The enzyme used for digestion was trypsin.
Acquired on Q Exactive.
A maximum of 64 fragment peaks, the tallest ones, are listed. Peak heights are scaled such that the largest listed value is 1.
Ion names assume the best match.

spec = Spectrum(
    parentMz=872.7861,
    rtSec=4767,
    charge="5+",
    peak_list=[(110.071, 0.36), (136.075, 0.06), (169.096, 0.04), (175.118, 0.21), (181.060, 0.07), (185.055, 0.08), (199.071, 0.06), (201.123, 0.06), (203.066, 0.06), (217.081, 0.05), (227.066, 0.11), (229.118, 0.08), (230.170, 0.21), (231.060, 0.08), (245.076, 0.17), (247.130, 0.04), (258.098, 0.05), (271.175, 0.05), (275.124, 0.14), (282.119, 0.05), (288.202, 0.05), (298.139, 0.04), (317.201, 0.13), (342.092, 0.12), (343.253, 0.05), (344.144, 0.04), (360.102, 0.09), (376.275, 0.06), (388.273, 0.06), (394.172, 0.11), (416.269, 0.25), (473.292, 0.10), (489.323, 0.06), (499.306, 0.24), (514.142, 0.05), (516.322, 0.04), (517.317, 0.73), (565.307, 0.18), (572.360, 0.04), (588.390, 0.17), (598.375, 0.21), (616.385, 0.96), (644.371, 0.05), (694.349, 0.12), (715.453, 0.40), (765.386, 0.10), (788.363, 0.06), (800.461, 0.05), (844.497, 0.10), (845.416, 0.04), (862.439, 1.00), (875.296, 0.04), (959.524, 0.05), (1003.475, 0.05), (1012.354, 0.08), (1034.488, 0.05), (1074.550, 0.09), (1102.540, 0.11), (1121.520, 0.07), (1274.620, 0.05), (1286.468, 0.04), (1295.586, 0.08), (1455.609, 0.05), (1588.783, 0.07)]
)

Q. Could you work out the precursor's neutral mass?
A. Subtract 1.00728 from the m/z and multiply the result by 5: 4358.894 Da.

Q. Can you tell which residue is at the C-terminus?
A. Residue: arginine (R).

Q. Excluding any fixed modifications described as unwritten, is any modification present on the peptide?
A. Yes, it has a TMT 6/10/11-plex tag on the N-terminus and carbamidomethylation on C25.

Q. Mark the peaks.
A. y1 +R 175.12 | y2 +L 288.20 | y4 +YN 565.31 | y5 +E 694.35 | y6 +A 765.39 | y7 +P 862.44 | y9 +GD 1034.49 | y10 +S 1121.52 | y12 +SS 1295.59 | y13 +C[+57.0215] 1455.61 | b1 +[+229.1629]-S 317.20 | b2 +V 416.27 | b3 +T 517.32 | b4 +V 616.39 | b5 +V 715.45 | b6 +E 844.50 | b7 +D 959.52 | b8 +D 1074.55 | y2-17 271.18 | y7-17 845.42 | b3-18 499.31 | b4-18 598.38 | a2 388.27 | a3 489.32 | a4 588.39 | int PA 169.10 | int VT 201.12 | int DD-28 203.07 | int ED-28 217.08 | int ED-18 227.07 | int VE 229.12 | int DD 231.06 | int ED 245.08 | int HH-28 247.13 | int HH 275.12 | int HGS 282.12 | int PAE 298.14 | int EDD-18 342.09 | int VED 344.14 | int EDD 360.10 | H immonium 110.07 | Y immonium 136.08 | tag ion 230.17

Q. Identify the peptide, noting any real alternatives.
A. {"[+229.1629]-SVTVVEDDEDEDGDDLLHHHHGSHC[+57.0215]SSSGDPAEYNLR": "high"}
Another precursor seems to contribute: [+229.1629]-LESEEEGVPSTAIR [z=2] - y6 644.37 | y8 800.46 | b7 1003.48 | b8 1102.54 | y12 1274.62